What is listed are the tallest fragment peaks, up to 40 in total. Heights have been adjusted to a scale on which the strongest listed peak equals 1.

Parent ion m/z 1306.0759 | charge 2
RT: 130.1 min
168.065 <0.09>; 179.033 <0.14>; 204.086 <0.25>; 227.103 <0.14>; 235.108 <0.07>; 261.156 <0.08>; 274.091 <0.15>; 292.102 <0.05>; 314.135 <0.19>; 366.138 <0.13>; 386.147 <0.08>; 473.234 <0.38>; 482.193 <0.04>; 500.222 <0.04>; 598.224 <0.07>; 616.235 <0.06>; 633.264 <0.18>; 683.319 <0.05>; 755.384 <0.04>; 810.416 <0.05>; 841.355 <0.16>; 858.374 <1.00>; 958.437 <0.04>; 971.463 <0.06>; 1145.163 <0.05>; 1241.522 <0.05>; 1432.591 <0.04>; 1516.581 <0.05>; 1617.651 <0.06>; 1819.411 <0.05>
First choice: SFFPESWLWDEESLPQC(+57.02)PDNK (confidence 90%)
Formula: C119H163N27O38S
Theoretical neutral mass: 2610.1373 Da
Mass error: -0.0 ppm
Matched intensity: 64%
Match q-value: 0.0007
Observed mass: 2610.137 Da
Marked peaks: {"858.374": "y7", "473.234": "y4", "314.135": "internal PES", "633.264": "y5", "841.355": "y7-17", "227.103": "internal PE", "386.147": "internal PQC(+57.02)", "261.156": "y2", "598.224": "internal PQC(+57.02)PD", "235.108": "b2", "616.235": "y5-17", "971.463": "y8"}

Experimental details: Sample organism: Salmo salar. Recorded for this sample: material: blood plasma. The peptides come from proteins digested with trypsin. Mass spectrometer: Q Exactive.